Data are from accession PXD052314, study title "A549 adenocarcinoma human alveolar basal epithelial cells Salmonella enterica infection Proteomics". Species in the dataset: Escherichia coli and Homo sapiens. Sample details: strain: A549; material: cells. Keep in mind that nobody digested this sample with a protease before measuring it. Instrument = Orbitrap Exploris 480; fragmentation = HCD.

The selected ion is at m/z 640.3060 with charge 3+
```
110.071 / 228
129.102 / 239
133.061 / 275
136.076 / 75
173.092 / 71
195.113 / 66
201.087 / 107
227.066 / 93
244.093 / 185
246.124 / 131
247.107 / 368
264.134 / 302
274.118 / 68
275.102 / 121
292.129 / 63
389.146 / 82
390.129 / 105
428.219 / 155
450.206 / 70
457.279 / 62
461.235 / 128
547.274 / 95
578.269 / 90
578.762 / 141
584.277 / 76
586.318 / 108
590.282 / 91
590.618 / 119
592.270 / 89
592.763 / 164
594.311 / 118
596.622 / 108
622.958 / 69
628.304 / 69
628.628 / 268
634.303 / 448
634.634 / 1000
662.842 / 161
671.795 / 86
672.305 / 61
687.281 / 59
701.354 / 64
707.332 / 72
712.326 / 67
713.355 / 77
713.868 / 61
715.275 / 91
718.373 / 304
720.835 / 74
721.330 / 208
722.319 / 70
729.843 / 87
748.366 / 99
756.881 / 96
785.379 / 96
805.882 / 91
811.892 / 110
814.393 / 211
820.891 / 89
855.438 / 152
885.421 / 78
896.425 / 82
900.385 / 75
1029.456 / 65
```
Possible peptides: {"QYDSTHGKFHGTVKAEN": "99%"}
Modified residues: none
Intensity explained: 66%
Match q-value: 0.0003
Observed mass: 1917.896 Da
Peak identities:
```
110.071 / 228 [Imm-H]
129.102 / 239 [unknown]
133.061 / 275 [y1]
136.076 / 75 [Imm-Y]
173.092 / 71 [internal AE-CO]
195.113 / 66 [unknown]
201.087 / 107 [internal AE]
227.066 / 93 [unknown]
244.093 / 185 [y2-H2O]
246.124 / 131 [unknown]
247.107 / 368 [unknown]
264.134 / 302 [a2]
274.118 / 68 [b2-H2O]
275.102 / 121 [b2-NH3]
292.129 / 63 [b2]
389.146 / 82 [b3-H2O]
390.129 / 105 [b3-NH3]
428.219 / 155 [y8++]
450.206 / 70 [b8-H2O++]
457.279 / 62 [unknown]
461.235 / 128 [y4]
547.274 / 95 [unknown]
578.269 / 90 [unknown]
578.762 / 141 [unknown]
584.277 / 76 [unknown]
586.318 / 108 [unknown]
590.282 / 91 [unknown]
590.618 / 119 [unknown]
592.270 / 89 [b10-H2O++]
592.763 / 164 [b10-NH3++]
594.311 / 118 [y11++]
596.622 / 108 [unknown]
622.958 / 69 [unknown]
628.304 / 69 [unknown]
628.628 / 268 [unknown]
634.303 / 448 [precursor-H2O+++]
634.634 / 1000 [precursor-NH3+++]
662.842 / 161 [y12++]
671.795 / 86 [b12-NH3++]
672.305 / 61 [unknown]
687.281 / 59 [unknown]
701.354 / 64 [unknown]
707.332 / 72 [unknown]
712.326 / 67 [unknown]
713.355 / 77 [unknown]
713.868 / 61 [unknown]
715.275 / 91 [b6-NH3]
718.373 / 304 [y7]
720.835 / 74 [b13-H2O++]
721.330 / 208 [b13-NH3++]
722.319 / 70 [unknown]
729.843 / 87 [b13++]
748.366 / 99 [y14-NH3++]
756.881 / 96 [y14++]
785.379 / 96 [b14-NH3++]
805.882 / 91 [y15-NH3++]
811.892 / 110 [unknown]
814.393 / 211 [y15++]
820.891 / 89 [b15-NH3++]
855.438 / 152 [y8]
885.421 / 78 [b16-NH3++]
896.425 / 82 [unknown]
900.385 / 75 [b8-NH3]
1029.456 / 65 [unknown]
```